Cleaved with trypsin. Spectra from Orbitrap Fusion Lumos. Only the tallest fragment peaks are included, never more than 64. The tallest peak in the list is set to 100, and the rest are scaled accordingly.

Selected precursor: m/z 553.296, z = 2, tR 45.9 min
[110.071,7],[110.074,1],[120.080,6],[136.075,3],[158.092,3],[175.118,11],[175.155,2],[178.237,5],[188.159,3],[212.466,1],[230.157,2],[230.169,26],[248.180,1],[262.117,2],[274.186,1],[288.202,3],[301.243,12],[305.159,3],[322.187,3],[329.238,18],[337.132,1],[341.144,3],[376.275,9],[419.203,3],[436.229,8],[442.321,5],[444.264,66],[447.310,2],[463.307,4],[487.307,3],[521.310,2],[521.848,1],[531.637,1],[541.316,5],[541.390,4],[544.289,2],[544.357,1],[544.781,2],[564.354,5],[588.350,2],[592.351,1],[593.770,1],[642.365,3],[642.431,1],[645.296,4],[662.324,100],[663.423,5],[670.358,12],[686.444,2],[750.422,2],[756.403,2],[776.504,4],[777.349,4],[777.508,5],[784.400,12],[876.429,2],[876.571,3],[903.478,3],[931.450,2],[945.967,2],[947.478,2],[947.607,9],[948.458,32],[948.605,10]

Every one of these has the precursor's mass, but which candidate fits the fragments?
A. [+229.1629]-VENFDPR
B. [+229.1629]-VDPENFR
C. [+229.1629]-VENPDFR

Selected: B, [+229.1629]-VDPENFR. Counting the matched b and y ions gives 4 for A, 10 for B and 6 for C.

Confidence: 99%
Marked peaks:
| m/z | ion |
|---|---|
| 120.080 | immonium F |
| 158.092 | y1-17 |
| 175.118 | y1 |
| 230.169 | cleaved tag |
| 262.117 | int. NF |
| 301.243 | a1 |
| 305.159 | y2-17 |
| 322.187 | y2 |
| 329.238 | b1 |
| 341.144 | int. PEN |
| 419.203 | y3-17 |
| 436.229 | y3 |
| 444.264 | b2 |
| 541.316 | b3 |
| 544.289 | p-18(2+) |
| 544.781 | p-17(2+) |
| 642.365 | a4 |
| 645.296 | y5-17 |
| 662.324 | y5 |
| 670.358 | b4 |
| 756.403 | a5 |
| 777.349 | y6 |
| 784.400 | b5 |